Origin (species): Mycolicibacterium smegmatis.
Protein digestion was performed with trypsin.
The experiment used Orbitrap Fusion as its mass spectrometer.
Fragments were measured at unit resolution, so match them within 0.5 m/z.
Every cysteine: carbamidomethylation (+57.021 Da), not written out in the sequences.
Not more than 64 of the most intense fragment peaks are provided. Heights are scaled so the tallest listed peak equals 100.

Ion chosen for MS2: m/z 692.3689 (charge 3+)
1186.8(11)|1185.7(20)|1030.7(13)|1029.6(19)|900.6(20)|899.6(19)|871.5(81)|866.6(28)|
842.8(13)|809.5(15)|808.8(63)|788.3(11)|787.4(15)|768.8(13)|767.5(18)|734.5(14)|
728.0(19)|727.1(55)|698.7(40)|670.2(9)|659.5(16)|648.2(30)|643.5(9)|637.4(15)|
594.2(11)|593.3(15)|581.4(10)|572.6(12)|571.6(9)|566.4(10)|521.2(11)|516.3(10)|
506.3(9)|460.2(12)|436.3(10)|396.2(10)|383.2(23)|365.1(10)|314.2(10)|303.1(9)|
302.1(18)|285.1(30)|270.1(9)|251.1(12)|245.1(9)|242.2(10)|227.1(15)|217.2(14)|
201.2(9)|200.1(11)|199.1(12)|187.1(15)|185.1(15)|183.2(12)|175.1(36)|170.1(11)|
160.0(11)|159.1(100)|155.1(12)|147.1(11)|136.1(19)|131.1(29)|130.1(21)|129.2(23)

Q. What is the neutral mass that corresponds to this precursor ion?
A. 2074.085 Da, obtained as 3 × (m/z − 1.00728).

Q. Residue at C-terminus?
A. Arginine, written R.

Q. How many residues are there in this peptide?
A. 18 residues long.

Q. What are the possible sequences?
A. SAWDYGPLGVELKENIKR
Confidence: 0.99
Runners-up: none close

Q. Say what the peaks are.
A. [(131.1, "a(2)"), (136.1, "immonium Y"), (175.1, "y(1)"), (285.1, "y(2)-H2O"), (396.2, "y(10)^3"), (460.2, "b(4)"), (593.3, "y(10)^2"), (659.5, "y(5)"), (698.7, "y(12)^2"), (727.1, "y(13)^2"), (787.4, "y(6)"), (808.8, "y(14)^2"), (900.6, "y(7)"), (1029.6, "y(8)"), (1030.7, "y(8) iso1"), (1185.7, "y(10)"), (1186.8, "y(10) iso1")]

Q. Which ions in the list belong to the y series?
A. y1, y5, y6, y7, y8, y10, y12, y13 and y14.

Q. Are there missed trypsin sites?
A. 2 left uncut: after K13 and K17.

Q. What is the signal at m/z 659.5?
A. m/z 659.5, ion y(5), the last 5 residues (ENIKR), charge 1+.